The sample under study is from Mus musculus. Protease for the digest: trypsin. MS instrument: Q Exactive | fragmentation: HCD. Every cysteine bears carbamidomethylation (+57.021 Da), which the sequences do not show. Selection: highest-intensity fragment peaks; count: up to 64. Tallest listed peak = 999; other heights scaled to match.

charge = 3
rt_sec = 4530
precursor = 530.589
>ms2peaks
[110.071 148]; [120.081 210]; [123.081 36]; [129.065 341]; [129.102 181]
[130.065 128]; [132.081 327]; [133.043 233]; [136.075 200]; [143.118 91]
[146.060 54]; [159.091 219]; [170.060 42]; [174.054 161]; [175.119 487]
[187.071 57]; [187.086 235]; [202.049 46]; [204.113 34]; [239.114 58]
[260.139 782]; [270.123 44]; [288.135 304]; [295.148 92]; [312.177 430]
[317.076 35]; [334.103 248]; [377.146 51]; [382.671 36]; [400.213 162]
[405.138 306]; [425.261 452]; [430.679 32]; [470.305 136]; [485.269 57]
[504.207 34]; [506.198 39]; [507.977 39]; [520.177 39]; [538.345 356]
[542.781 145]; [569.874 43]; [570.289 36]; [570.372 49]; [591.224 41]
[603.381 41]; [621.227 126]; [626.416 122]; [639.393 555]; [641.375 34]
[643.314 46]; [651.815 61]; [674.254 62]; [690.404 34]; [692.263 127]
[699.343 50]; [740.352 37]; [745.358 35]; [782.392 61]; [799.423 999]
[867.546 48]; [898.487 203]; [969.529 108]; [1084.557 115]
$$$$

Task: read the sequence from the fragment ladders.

Precursor record: m/z 530.589 | charge 3+ | neutral mass 1588.745 Da.

y ladder as read from the C-terminus, with water plus a proton (19.018) as the base:
y1 175.119: +156.101 = R
y2 312.177: +137.058 = H
y3 425.261: +113.084 = L/I
y4 538.345: +113.084 = L/I
y5 639.393: +101.048 = T
y6 799.423: +160.030 = C(+57.02)
y7 898.487: +99.064 = V
y8 969.529: +71.042 = A
y9 1084.557: +115.028 = D
Taking the last y ion from MH+ leaves 505.20 = residues left unassigned

b series read N-terminus first; origin at a proton (1.007):
b2 288.135: +287.128 = a mass that would fit M + R, or T + W
b 506.198: +218.063 = a mass that would fit A + M(+15.99), or M + S
b 621.227: +115.029 = D
b 692.263: +71.036 = A

These singly charged ions give only part of the sequence: [287.128 Da][218.063 Da]DAVCTLLHR. Leu and Ile weigh the same, so both are written L.

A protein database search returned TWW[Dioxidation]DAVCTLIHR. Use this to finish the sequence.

TW accounts for the 287.128 gap (calc. 287.127).
W[Dioxidation] accounts for the 218.063 gap (calc. 218.069).
Total: 1588.746 Da calculated, 1588.745 Da from the precursor.

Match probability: 0.90
Peak assignments:
- Imm-H, 110.071
- Imm-C(cam), 133.043
- Imm-W, 159.091
- y1, 175.119
- int DA, 187.071
- a2, 260.139
- b2-H2O, 270.123
- b2, 288.135
- y2-NH3, 295.148
- y2, 312.177
- int W[Dioxidation]D, 334.103
- y6^2+, 400.213
- int W[Dioxidation]DA, 405.138
- y3, 425.261
- y8^2+, 485.269
- int W[Dioxidation]DAV, 504.207
- b3, 506.198
- y4, 538.345
- y9^2+, 542.781
- b4, 621.227
- y5, 639.393
- y10^2+, 651.815
- b5-H2O, 674.254
- b5, 692.263
- y6-NH3, 782.392
- y6, 799.423
- y7, 898.487
- y8, 969.529
- y9, 1084.557